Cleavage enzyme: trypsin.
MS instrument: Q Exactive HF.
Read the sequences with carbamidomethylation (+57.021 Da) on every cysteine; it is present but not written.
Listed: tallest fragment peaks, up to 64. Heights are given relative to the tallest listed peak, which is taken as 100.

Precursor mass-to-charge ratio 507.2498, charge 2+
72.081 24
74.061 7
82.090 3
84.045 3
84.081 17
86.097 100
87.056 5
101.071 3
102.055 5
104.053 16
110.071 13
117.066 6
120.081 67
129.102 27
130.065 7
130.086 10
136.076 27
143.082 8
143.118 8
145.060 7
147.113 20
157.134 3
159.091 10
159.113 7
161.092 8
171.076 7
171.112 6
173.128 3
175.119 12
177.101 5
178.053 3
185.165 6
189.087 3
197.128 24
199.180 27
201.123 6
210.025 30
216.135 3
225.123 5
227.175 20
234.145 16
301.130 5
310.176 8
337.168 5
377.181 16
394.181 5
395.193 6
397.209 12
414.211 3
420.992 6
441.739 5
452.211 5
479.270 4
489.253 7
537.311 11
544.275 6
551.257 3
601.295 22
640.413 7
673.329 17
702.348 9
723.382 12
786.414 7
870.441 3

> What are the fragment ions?
147.113 y1
234.145 y2
544.275 y4
601.295 y5
702.348 y6
395.193 y7(2+)
225.123 b2
129.102 y1-H2O
130.086 y1-NH3
216.135 y2-H2O
452.211 b5-H2O
84.045 a1
197.128 a2
161.092 internal ST-CO
171.076 internal ST-H2O
173.128 internal LS-CO
189.087 internal ST
201.123 internal LS
74.061 imm. T
84.081 imm. K-NH3
86.097 imm. L/I
101.071 imm. Q
120.081 imm. F
136.076 imm. Y

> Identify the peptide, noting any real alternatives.
[-17.0265]-QLSTGYFSK
Confidence: 98%

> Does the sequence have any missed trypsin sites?
Count: 0.